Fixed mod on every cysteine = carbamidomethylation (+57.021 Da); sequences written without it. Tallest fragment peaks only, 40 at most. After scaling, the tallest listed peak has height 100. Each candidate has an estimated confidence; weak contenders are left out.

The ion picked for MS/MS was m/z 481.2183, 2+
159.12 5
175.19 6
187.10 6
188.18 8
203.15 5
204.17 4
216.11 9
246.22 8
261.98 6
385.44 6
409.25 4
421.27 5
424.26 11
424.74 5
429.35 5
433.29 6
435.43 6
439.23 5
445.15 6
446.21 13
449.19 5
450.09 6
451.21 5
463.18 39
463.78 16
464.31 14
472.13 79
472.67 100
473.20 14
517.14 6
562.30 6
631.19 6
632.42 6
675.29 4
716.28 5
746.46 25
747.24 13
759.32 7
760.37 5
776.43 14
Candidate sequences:
- NTNDADVGR	99%
PTMs: none | Formula: C36H60N14O17 | Precursor mass error: -4.2 ppm | Share of listed intensity explained: 36% | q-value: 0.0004
Fragment assignments:
y1: 175.19
y4: 446.21
y5: 517.14
y6: 632.42
y7: 746.46
y8(2+): 424.26
b2: 216.11
b4: 445.15
b6: 631.19
a2: 188.18
a8: 759.32
prec-H2O(2+): 472.13

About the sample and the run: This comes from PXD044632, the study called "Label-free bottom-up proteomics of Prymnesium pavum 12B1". The sample was obtained from Prymnesium parvum. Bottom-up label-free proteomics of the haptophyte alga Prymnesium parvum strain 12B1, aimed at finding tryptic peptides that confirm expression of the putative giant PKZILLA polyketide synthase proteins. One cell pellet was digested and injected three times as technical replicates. The sample: strain: 12B1; material: lyophilized cell pellet; extract: tryptic peptides (urea/SDS lysate). The peptides result from digestion with trypsin. MS instrument: Orbitrap Fusion | fragmentation: CID. MS2 resolution: low (0.5 m/z tolerance).